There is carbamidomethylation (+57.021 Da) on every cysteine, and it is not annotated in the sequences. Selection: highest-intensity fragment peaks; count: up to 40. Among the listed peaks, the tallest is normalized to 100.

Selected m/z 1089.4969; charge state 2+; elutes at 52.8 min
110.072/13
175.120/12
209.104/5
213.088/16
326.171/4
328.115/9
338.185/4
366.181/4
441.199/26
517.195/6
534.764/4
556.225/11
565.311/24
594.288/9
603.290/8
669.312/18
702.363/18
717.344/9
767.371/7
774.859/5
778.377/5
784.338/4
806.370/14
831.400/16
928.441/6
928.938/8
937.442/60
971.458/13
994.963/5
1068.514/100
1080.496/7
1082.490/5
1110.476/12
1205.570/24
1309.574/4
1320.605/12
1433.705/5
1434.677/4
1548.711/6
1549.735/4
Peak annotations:
* 1068.514 = y9
* 937.442 = y16(2+)
* 441.199 = int. DPDL
* 565.311 = y4
* 1205.570 = y10
* 669.312 = int. PDLDLD
* 213.088 = int. DP
* 831.400 = y14(2+)
* 971.458 = y8
* 110.072 = immonium H
* 175.120 = y1
* 1320.605 = y11
* 1110.476 = b9
* 594.288 = y10-18(2+)
* 717.344 = y12(2+)
* 328.115 = int. DPD
* 603.290 = y10(2+)
* 928.938 = y16-18(2+) isotope
* 767.371 = y6
* 1080.496 = parent-18(2+)
* 928.441 = y16-18(2+)
* 1548.711 = y13
* 517.195 = b4
* 774.859 = y13(2+)
* 1082.490 = a9
* 994.963 = y17(2+)
* 338.185 = y2
* 326.171 = int. PDL
* 366.181 = int. LDH
* 534.764 = y9(2+)
Sequences that fit:
1. (ac)-FDPDLDLDHPGFSDQVYR - confident
Modifications: acetylation on the N-terminus
Elemental formula: C98H136N24O33
Calculated monoisotopic mass: 2176.9702 Da
Mass error: +4.2 ppm
Source protein: Tyrosine 3-monooxygenase (TH, P07101)
Position in protein: 214-231

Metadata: The sample is from Homo sapiens. Peptides were produced with trypsin as the protease. The peptide ions were fragmented by HCD.